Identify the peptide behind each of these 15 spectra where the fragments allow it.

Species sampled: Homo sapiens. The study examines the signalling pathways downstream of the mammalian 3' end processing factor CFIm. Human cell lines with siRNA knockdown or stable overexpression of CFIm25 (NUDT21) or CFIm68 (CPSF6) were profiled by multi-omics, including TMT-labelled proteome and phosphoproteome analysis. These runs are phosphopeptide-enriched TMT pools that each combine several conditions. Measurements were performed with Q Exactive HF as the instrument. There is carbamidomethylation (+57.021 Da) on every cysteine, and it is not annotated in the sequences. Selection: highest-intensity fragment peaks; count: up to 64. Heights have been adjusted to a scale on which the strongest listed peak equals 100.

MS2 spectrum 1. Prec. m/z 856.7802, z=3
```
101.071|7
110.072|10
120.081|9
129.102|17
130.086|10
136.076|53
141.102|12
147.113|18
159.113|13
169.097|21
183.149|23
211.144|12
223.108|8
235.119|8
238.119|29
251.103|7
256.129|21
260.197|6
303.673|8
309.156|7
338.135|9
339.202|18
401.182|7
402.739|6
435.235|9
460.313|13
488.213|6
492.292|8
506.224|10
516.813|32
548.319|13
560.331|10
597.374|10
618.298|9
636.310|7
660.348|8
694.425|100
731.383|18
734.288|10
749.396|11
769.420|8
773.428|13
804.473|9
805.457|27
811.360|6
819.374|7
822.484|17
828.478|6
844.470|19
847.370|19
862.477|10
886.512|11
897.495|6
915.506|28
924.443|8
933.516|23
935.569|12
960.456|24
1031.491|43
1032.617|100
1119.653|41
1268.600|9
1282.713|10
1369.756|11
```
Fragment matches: Q immonium (101.07) | H immonium (110.07) | y1-H2O+ (129.10) | y1-NH3+ (130.09) | Y immonium (136.08) | int(AP-CO) (141.10) | y1+ (147.11) | int(AP) (169.10) | int(PI-CO) (183.15) | int(PI) (211.14) | int(SY-CO) (223.11) | int(PH) (235.12) | int(PAS-H2O) (238.12) | int(SY) (251.10) | int(PAS) (256.13) | y2+ (260.20) | int(SYS) (338.14) | y6-NH3++ (339.20) | y7-H2O++ (402.74) | int(PHSL) (435.24) | y4+ (460.31) | int(IHQL) (492.29) | int(PASYS) (506.22) | y9++ (516.81) | int(PHSLI) (548.32) | y10++ (560.33) | y5+ (597.37) | b6-H3PO4+ (636.31) | int(PIQPHS) (660.35) | y6+ (694.43) | b6+ (734.29) | b7-H3PO4+ (749.40) | y14++ (769.42) | y7-H2O+ (804.47) | y7-NH3+ (805.46) | a7+ (819.37) | y7+ (822.48) | b7+ (847.37) | b8-H3PO4+ (862.48) | b9-H3PO4+ (933.52) | y8+ (935.57) | b8+ (960.46) | b9+ (1031.49) | y9+ (1032.62) | y10+ (1119.65) | b12-H2O+ (1268.60) | y11+ (1282.71) | y12+ (1369.76)
Best hit: TS[Phospho]SIHQLIAPASYSPIQPHSLIK, tentative / TSS[Phospho]IHQLIAPASYSPIQPHSLIK, tentative / T[Phospho]SSIHQLIAPASYSPIQPHSLIK, speculative
Measured neutral mass: 2567.319 Da

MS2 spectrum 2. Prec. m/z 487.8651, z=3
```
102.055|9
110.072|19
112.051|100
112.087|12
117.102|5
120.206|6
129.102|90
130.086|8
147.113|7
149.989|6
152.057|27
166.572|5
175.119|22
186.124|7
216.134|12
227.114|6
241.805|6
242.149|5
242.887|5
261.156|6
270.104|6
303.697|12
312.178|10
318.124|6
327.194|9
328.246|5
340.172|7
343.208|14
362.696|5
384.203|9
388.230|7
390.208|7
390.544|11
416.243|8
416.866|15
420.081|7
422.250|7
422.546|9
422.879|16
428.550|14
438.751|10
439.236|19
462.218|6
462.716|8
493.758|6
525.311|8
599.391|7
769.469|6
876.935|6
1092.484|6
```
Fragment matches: no assignments
Best hit: no confident match
Measured neutral mass: 1460.573 Da

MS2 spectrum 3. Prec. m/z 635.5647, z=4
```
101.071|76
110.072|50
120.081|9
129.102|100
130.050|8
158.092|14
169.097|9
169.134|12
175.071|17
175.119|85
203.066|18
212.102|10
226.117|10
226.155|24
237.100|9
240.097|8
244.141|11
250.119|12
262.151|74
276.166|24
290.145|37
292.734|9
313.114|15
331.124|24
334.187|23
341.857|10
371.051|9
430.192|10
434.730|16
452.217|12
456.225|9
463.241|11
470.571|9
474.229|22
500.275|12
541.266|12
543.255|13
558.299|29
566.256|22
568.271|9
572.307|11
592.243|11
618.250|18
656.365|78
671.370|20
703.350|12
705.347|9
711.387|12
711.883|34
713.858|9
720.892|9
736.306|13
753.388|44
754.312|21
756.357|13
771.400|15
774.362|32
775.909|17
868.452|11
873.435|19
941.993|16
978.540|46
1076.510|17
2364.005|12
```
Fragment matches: no assignments
Best hit: unknown
Measured neutral mass: 2538.230 Da

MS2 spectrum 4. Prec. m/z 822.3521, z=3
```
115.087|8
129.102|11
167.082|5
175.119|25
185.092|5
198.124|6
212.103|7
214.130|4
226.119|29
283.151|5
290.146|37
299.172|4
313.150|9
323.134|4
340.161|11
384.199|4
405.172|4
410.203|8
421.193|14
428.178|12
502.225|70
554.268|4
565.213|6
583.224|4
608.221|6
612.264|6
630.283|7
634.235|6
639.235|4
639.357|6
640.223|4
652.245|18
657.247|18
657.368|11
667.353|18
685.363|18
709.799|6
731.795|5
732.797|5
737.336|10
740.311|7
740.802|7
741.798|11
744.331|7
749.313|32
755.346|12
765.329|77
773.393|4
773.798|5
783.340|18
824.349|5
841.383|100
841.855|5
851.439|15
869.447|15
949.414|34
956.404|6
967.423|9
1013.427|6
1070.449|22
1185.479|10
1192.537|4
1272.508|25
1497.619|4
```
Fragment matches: no assignments
Best hit: no peptide assigned
Measured neutral mass: 2464.034 Da

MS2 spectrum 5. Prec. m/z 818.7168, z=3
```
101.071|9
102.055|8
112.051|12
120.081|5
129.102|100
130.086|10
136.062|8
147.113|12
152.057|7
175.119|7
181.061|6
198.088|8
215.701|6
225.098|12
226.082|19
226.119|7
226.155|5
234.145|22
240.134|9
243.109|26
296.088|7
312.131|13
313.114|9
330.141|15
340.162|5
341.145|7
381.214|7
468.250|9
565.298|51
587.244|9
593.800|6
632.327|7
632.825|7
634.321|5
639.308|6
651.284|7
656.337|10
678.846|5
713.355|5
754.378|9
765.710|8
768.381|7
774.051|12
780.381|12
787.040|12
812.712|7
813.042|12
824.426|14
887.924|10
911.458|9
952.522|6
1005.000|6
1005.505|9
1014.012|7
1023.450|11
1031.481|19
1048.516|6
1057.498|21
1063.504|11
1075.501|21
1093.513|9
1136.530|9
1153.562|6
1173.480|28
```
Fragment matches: no assignments
Best hit: none found
Measured neutral mass: 2453.129 Da

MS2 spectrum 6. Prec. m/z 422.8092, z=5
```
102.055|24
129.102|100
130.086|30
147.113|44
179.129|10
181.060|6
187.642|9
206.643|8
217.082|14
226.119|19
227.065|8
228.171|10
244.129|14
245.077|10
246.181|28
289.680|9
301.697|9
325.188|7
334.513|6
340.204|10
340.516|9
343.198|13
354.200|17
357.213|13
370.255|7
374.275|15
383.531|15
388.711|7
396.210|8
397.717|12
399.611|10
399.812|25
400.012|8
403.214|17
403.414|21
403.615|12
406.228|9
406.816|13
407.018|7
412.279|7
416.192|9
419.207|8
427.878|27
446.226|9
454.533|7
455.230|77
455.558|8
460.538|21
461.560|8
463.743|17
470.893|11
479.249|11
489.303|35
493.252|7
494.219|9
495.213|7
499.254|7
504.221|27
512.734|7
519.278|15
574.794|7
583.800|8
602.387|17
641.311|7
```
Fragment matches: no assignments
Best hit: unknown
Measured neutral mass: 2109.010 Da

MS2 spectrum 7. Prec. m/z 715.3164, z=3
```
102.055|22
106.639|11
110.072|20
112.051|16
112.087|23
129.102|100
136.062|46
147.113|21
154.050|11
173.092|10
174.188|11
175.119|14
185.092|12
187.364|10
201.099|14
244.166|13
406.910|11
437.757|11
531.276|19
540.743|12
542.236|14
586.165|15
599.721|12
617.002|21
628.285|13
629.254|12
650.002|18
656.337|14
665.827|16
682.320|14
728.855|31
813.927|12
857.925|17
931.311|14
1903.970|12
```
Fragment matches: no assignments
Best hit: not identified
Measured neutral mass: 2142.927 Da

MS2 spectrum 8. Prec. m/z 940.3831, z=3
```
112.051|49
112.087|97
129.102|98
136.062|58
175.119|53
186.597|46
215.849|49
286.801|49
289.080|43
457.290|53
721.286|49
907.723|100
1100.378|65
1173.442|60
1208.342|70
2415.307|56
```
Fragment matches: no assignments
Best hit: unidentified
Measured neutral mass: 2818.127 Da

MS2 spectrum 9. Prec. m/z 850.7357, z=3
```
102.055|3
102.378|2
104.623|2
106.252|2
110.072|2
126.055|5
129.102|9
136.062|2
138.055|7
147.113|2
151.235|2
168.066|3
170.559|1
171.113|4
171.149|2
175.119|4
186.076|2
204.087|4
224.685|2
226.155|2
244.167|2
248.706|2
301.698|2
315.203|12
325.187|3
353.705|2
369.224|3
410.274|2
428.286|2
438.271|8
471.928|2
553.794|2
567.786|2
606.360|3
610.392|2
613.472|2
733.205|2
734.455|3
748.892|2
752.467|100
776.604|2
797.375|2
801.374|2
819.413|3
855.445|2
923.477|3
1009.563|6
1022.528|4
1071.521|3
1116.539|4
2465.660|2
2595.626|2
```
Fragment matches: no assignments
Best hit: no reliable match
Measured neutral mass: 2549.185 Da

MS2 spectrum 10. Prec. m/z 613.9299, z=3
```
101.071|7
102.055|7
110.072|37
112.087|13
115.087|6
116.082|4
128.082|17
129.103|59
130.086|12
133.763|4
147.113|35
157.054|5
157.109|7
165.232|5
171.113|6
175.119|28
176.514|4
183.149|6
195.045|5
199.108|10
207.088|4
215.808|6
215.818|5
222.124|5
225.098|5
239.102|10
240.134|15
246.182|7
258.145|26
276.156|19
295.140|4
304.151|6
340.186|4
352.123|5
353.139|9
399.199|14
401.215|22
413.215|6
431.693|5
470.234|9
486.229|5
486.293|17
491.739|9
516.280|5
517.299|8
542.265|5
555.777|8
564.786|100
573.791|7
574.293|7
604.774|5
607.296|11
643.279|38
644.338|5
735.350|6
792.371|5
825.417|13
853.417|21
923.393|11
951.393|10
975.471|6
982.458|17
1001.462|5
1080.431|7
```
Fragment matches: no assignments
Best hit: unassigned
Measured neutral mass: 1838.768 Da

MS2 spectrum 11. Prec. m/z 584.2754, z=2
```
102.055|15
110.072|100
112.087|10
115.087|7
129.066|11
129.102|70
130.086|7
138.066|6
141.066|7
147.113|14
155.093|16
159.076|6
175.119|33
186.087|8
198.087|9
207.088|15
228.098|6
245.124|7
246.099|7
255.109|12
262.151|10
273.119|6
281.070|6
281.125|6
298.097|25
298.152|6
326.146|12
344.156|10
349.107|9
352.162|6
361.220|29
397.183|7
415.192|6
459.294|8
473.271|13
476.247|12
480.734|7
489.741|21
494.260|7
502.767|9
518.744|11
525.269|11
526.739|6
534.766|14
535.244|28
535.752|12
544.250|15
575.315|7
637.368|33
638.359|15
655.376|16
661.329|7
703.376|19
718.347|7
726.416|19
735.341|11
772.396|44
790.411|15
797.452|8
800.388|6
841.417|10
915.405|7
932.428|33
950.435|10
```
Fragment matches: no assignments
Best hit: unidentified
Measured neutral mass: 1166.536 Da

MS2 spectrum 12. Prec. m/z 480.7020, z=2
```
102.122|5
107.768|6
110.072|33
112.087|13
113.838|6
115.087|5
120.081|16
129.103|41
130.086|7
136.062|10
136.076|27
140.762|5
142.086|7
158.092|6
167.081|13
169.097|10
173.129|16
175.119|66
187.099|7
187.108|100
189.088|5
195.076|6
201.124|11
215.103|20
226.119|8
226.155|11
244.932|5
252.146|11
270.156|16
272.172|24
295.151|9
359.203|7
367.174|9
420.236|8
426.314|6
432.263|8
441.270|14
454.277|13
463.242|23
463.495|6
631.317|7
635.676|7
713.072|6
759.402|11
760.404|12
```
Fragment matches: no assignments
Best hit: unknown
Measured neutral mass: 959.389 Da

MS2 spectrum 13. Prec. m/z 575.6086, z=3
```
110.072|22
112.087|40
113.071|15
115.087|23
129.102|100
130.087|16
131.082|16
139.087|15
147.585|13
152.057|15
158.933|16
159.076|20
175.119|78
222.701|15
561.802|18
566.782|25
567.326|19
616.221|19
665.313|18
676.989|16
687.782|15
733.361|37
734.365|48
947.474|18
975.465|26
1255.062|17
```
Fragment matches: no assignments
Best hit: no reliable match
Measured neutral mass: 1723.804 Da

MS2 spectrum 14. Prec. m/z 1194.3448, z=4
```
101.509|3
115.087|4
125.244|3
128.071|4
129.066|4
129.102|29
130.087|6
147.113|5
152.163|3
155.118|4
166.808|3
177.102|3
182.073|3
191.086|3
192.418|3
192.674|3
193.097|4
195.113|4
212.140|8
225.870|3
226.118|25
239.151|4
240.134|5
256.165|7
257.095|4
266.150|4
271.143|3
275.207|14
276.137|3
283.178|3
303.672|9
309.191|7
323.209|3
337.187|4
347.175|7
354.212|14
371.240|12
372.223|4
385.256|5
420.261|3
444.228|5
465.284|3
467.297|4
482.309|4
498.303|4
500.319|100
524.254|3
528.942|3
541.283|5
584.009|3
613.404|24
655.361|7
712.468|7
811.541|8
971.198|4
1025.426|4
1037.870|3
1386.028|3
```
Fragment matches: no assignments
Best hit: no confident match
Measured neutral mass: 4773.350 Da

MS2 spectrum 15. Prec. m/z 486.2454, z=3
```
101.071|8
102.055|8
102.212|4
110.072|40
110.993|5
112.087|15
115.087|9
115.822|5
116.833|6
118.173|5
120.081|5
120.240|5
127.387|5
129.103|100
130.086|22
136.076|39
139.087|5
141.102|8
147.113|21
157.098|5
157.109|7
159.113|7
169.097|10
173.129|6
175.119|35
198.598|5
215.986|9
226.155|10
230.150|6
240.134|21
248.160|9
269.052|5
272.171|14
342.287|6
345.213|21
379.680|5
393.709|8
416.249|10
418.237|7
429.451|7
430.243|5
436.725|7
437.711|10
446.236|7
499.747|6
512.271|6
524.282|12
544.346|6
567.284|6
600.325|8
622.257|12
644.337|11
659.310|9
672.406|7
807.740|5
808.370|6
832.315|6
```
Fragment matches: Q immonium (101.07) | y1-H2O+ (129.10) | y1-NH3+ (130.09) | Y immonium (136.08) | y1+ (147.11) | b2+ (226.16) | y2-H2O+ (230.15) | y2+ (248.16) | y3+ (345.21) | y4+ (416.25) | y7++ (418.24) | b6-H3PO4+ (524.28) | y5+ (544.35) | b6+ (622.26) | y6+ (672.41)
Best hit: KPS[Phospho]SAAYQKAPTK, tentative / KPSS[Phospho]AAYQKAPTK, speculative
Measured neutral mass: 1455.714 Da